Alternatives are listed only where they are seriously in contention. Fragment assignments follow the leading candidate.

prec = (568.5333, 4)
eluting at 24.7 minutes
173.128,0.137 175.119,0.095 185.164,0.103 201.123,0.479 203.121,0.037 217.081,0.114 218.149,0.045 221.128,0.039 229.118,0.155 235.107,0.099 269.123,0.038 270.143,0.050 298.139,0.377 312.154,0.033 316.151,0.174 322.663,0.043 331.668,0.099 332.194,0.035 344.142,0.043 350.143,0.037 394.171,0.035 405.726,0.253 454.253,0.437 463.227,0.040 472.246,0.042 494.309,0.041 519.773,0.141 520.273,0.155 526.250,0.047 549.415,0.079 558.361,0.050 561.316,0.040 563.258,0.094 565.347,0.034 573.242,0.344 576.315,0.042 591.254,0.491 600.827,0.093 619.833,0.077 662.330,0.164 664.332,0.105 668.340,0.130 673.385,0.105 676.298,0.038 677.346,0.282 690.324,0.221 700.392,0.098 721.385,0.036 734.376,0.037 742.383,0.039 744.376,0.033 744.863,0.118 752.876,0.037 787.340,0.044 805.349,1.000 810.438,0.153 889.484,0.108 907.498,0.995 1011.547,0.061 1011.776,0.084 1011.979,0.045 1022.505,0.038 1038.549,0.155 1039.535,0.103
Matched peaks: 218.149 = y2, 332.194 = y3, 558.361 = y5, 673.385 = y6, 810.438 = y7, 405.726 = y7(2+), 907.498 = y8, 454.253 = y8(2+), 1038.549 = y9, 519.773 = y9(2+), 619.833 = y11(2+), 677.346 = y12(2+), 591.254 = b5, 690.324 = b6, 805.349 = b7, 201.123 = y2-NH3, 889.484 = y8-H2O, 668.340 = y12-H2O(2+), 269.123 = b2-NH3, 573.242 = b5-H2O, 787.340 = b7-H2O, 394.171 = b7-H2O(2+), 563.258 = a5, 662.330 = a6, 217.081 = int(DT), 229.118 = int(DI), 298.139 = int(DTV-H2O), 316.151 = int(DTV), 344.142 = int(DID), 350.143 = int(PHD), 463.227 = int(PHDL), 576.315 = int(PHDLI), 520.273 = y9(2+)+i
Assignment: ERMSSVDIDTVMPHDLINAK 99%
Chemical formula: C95H159N27O33S2
Matched intensity: 78%
From protein: DNA-directed RNA polymerase subunit beta (rpoB, B8GZW7)
Taxon: Caulobacter vibrioides
Observed mass: 2270.104 Da
Residues the ladder does not order: E1-S5, T10-V11, A19-K20

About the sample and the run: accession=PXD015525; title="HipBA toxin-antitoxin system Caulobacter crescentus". The sample is from Caulobacter vibrioides NA1000. Cells lysed by pressure disruption, TCA/acetone protein precipitation, Lys-C/trypsin digestion, SCX fractionation, Fe-IMAC phosphopeptide enrichment; nano-LC C18 reversed phase, Q Exactive data-dependent MS/MS, positive mode. Sample details: strain: NA1000; material: cells; genotype: wild type; time: exponential phase; medium: PYE; extract: SCX fraction, IMAC phosphopeptide enrichment. The protein sample was treated with trypsin for digestion. The peptide ions were fragmented by HCD; the mass spectrometer was Q Exactive.